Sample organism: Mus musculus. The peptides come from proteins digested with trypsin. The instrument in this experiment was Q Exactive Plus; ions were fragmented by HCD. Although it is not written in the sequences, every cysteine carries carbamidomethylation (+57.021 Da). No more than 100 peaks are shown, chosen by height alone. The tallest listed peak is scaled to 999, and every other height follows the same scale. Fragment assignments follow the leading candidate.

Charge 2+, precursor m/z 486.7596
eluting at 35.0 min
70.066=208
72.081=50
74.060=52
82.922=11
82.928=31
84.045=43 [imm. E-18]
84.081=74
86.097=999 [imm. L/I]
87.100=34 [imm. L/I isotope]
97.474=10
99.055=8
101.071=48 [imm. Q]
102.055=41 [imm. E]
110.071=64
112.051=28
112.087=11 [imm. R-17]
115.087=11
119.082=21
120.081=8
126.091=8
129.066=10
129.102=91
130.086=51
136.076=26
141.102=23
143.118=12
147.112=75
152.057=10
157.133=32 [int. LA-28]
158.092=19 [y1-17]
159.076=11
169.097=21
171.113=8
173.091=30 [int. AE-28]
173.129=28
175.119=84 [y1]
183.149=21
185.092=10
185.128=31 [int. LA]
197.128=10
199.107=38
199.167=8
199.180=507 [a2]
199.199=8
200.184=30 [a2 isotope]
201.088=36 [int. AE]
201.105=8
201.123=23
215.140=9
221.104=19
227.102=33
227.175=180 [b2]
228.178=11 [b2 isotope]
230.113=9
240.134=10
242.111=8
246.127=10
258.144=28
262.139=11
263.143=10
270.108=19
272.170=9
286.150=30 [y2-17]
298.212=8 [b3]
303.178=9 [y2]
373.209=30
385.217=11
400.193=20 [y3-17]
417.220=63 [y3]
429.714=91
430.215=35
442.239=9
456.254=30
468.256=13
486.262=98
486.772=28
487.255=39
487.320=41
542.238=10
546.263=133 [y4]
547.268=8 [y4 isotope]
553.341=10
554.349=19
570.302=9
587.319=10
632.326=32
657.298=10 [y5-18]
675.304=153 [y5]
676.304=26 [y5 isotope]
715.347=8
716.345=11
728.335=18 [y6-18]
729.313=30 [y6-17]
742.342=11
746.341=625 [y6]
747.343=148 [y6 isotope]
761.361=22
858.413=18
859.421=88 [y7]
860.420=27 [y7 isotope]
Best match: LLAEENQR
Estimated confidence: 0.99
PTMs: none | Chemical formula: C40H69N13O15 | Theoretical neutral mass: 971.5036 Da | Mass error: +1.1 ppm | Matched intensity: 66% | Cleavages seen: 7 of 7 | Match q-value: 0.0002 | Precursor neutral mass: 971.505 Da | Residues whose order the peaks leave open: none